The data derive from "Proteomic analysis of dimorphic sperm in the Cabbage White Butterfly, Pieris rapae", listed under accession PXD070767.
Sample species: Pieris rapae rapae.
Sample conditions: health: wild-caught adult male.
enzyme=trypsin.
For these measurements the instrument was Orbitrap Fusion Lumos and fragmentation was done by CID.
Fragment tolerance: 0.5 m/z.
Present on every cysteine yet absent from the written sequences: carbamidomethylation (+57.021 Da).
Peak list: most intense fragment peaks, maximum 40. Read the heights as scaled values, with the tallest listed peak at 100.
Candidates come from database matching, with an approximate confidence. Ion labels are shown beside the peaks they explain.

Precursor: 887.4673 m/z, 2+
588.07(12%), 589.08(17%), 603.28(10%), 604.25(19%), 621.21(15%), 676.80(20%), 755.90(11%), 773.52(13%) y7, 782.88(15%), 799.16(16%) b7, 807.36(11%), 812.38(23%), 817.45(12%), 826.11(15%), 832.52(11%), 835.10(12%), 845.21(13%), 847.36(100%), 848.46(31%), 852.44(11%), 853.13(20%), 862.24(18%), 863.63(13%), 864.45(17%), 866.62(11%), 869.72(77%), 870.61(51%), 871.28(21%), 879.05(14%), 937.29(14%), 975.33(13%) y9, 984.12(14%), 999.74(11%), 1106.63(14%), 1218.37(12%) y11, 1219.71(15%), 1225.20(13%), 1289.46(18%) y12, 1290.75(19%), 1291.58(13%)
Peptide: LEEIANEMADSLVVLK (prob. 90%)
Mods: none
Formula: C77H132N18O27S
Share of listed intensity explained: 9%
Backbone bonds with an ion: 4 of 15
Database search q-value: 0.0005
Observed mass: 1772.920 Da